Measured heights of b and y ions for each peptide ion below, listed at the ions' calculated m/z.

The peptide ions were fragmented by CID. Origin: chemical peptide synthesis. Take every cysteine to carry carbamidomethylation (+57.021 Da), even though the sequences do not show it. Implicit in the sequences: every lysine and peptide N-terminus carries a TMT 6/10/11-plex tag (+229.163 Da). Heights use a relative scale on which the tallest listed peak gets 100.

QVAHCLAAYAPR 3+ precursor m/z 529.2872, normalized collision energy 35
BEGIN PEAKS
* 175.119 -> 6 [y1+]
* 253.640 -> 1 [y4++]
* 272.172 -> 5 [y2+]
* 333.200 -> 34 [b4++]
* 343.209 -> 12 [y3+]
* 358.229 -> 7 [b1+]
* 413.216 -> 100 [b5++]
* 457.297 -> 35 [b2+]
* 461.234 -> 7 [y8++]
* 469.758 -> 72 [b6++]
* 505.276 -> 90 [b7++]
* 506.272 -> 53 [y4+]
* 540.795 -> 27 [b8++]
* 565.282 -> 2 [y10++]
* 577.309 -> 54 [y5+]
* 614.816 -> 66 [y11++]
* 622.326 -> 22 [b9++]
* 648.346 -> 95 [y6+]
* 657.845 -> 8 [b10++]
* 665.393 -> 32 [b4+]
* 706.371 -> 6 [b11++]
* 761.430 -> 45 [y7+]
* 825.424 -> 1 [b5+]
* 921.461 -> 20 [y8+]
END PEAKS

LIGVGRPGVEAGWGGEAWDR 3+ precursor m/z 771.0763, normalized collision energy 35
BEGIN PEAKS
* 290.146 -> 1 [y2+]
* 343.254 -> 16 [b1+]
* 413.279 -> 10 [b6++]
* 456.338 -> 12 [b2+]
* 476.225 -> 2 [y3+]
* 490.316 -> 1 [b8++]
* 513.360 -> 11 [b3+]
* 539.850 -> 4 [b9++]
* 547.262 -> 26 [y4+]
* 604.372 -> 18 [b10++]
* 612.428 -> 12 [b4+]
* 639.890 -> 6 [b11++]
* 668.401 -> 12 [b12++]
* 669.450 -> 9 [b5+]
* 676.305 -> 1 [y5+]
* 733.326 -> 4 [y6+]
* 743.839 -> 6 [y14++]
* 761.441 -> 6 [b13++]
* 790.348 -> 21 [y7+]
* 818.462 -> 11 [b15++]
* 825.551 -> 4 [b6+]
* 850.400 -> 7 [y16++]
* 882.983 -> 67 [b16++]
* 899.935 -> 5 [y17++]
* 918.502 -> 34 [b17++]
* 928.445 -> 34 [y18++]
* 976.427 -> 9 [y8+]
* 984.987 -> 58 [y19++]
* 1011.542 -> 8 [b18++]
* 1033.449 -> 17 [y9+]
* 1069.055 -> 100 [b19++]
* 1078.693 -> 51 [b9+]
* 1104.486 -> 17 [y10+]
* 1207.736 -> 2 [b10+]
* 1233.528 -> 5 [y11+]
* 1486.671 -> 12 [y14+]
END PEAKS

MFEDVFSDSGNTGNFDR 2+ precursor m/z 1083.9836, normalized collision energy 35
BEGIN PEAKS
* 361.211 -> 7 [b1+]
* 437.214 -> 2 [y3+]
* 508.279 -> 6 [b2+]
* 551.257 -> 2 [y4+]
* 608.279 -> 5 [y5+]
* 637.322 -> 11 [b3+]
* 708.313 -> 2 [y13++]
* 709.326 -> 6 [y6+]
* 752.349 -> 89 [b4+]
* 823.369 -> 5 [y7+]
* 851.417 -> 25 [b5+]
* 880.391 -> 7 [y8+]
* 967.423 -> 100 [y9+]
* 998.485 -> 27 [b6+]
* 1169.482 -> 17 [y11+]
* 1200.544 -> 77 [b8+]
* 1287.576 -> 6 [b9+]
* 1316.550 -> 19 [y12+]
* 1344.598 -> 2 [b10+]
* 1415.619 -> 47 [y13+]
* 1458.641 -> 5 [b11+]
* 1530.646 -> 12 [y14+]
* 1559.689 -> 3 [b12+]
* 1616.710 -> 1 [b13+]
* 1659.688 -> 5 [y15+]
* 1730.753 -> 1 [b14+]
* 1806.757 -> 7 [y16+]
* 1992.848 -> 13 [b16+]
END PEAKS

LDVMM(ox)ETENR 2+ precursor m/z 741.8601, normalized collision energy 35
BEGIN PEAKS
* 289.162 -> 40 [y2+]
* 343.254 -> 18 [b1+]
* 418.204 -> 3 [y3+]
* 458.281 -> 100 [b2+]
* 463.689 -> 5 [y7++]
* 519.252 -> 44 [y4+]
* 557.350 -> 16 [b3+]
* 570.737 -> 3 [y9++]
* 648.295 -> 9 [y5+]
* 688.390 -> 35 [b4+]
* 795.330 -> 6 [y6+]
* 835.426 -> 8 [b5+]
* 926.371 -> 8 [y7+]
* 964.468 -> 30 [b6+]
* 1025.439 -> 50 [y8+]
* 1065.516 -> 9 [b7+]
* 1140.466 -> 20 [y9+]
* 1194.558 -> 39 [b8+]
* 1308.601 -> 8 [b9+]
END PEAKS

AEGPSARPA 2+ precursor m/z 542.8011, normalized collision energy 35
BEGIN PEAKS
* 187.108 -> 9 [y2+]
* 301.207 -> 7 [b1+]
* 343.209 -> 2 [y3+]
* 392.701 -> 1 [y8++]
* 414.246 -> 5 [y4+]
* 430.250 -> 29 [b2+]
* 449.751 -> 100 [b7++]
* 487.271 -> 11 [b3+]
* 498.277 -> 18 [b8++]
* 501.278 -> 2 [y5+]
* 584.324 -> 3 [b4+]
* 598.331 -> 5 [y6+]
* 655.352 -> 27 [y7+]
* 671.356 -> 6 [b5+]
* 742.393 -> 10 [b6+]
* 784.395 -> 9 [y8+]
* 898.494 -> 1 [b7+]
END PEAKS

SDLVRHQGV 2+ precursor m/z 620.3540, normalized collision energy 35
BEGIN PEAKS
* 303.166 -> 5 [y3+]
* 317.202 -> 10 [b1+]
* 348.201 -> 3 [y6++]
* 400.745 -> 11 [b5++]
* 404.743 -> 7 [y7++]
* 432.229 -> 100 [b2+]
* 440.225 -> 29 [y4+]
* 462.257 -> 4 [y8++]
* 469.274 -> 34 [b6++]
* 533.304 -> 34 [b7++]
* 545.313 -> 29 [b3+]
* 561.815 -> 69 [b8++]
* 596.326 -> 27 [y5+]
* 644.382 -> 16 [b4+]
* 695.395 -> 14 [y6+]
* 800.483 -> 26 [b5+]
* 808.479 -> 100 [y7+]
* 923.506 -> 12 [y8+]
* 937.542 -> 7 [b6+]
* 1065.600 -> 3 [b7+]
END PEAKS

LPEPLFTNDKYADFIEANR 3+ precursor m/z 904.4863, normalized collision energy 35
BEGIN PEAKS
* 343.254 -> 14 [b1+]
* 360.199 -> 3 [y3+]
* 489.242 -> 2 [y4+]
* 569.350 -> 8 [b3+]
* 602.326 -> 1 [y5+]
* 728.393 -> 27 [y10++]
* 749.394 -> 26 [y6+]
* 779.486 -> 2 [b5+]
* 785.907 -> 2 [y11++]
* 807.469 -> 3 [b10++]
* 842.928 -> 1 [y12++]
* 864.421 -> 3 [y7+]
* 889.000 -> 4 [b11++]
* 893.452 -> 3 [y13++]
* 924.519 -> 3 [b12++]
* 926.555 -> 2 [b6+]
* 935.458 -> 2 [y8+]
* 966.986 -> 3 [y14++]
* 982.032 -> 39 [b13++]
* 1055.567 -> 4 [b14++]
* 1072.055 -> 28 [y16++]
* 1098.521 -> 3 [y9+]
* 1112.109 -> 5 [b15++]
* 1136.576 -> 1 [y17++]
* 1176.630 -> 13 [b16++]
* 1185.102 -> 100 [y18++]
* 1212.149 -> 2 [b17++]
* 1256.672 -> 13 [b9+]
* 1269.170 -> 4 [b18++]
* 1455.779 -> 2 [y10+]
END PEAKS

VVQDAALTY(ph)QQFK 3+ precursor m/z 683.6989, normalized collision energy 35
BEGIN PEAKS
* 326.205 -> 4 [y3++]
* 329.239 -> 13 [b1+]
* 376.276 -> 85 [y1+]
* 390.234 -> 9 [y4++]
* 428.307 -> 4 [b2+]
* 511.749 -> 8 [y5++]
* 523.344 -> 100 [y2+]
* 556.366 -> 5 [b3+]
* 562.273 -> 33 [y6++]
* 618.815 -> 41 [y7++]
* 651.403 -> 62 [y3+]
* 654.334 -> 15 [y8++]
* 742.430 -> 18 [b5+]
* 747.366 -> 3 [y10++]
* 779.461 -> 32 [y4+]
* 811.395 -> 4 [y11++]
* 813.467 -> 61 [b6+]
* 860.929 -> 49 [y12++]
* 926.551 -> 70 [b7+]
* 1022.491 -> 20 [y5+]
* 1027.599 -> 22 [b8+]
* 1123.539 -> 10 [y6+]
* 1270.628 -> 13 [b9+]
* 1398.687 -> 4 [b10+]
END PEAKS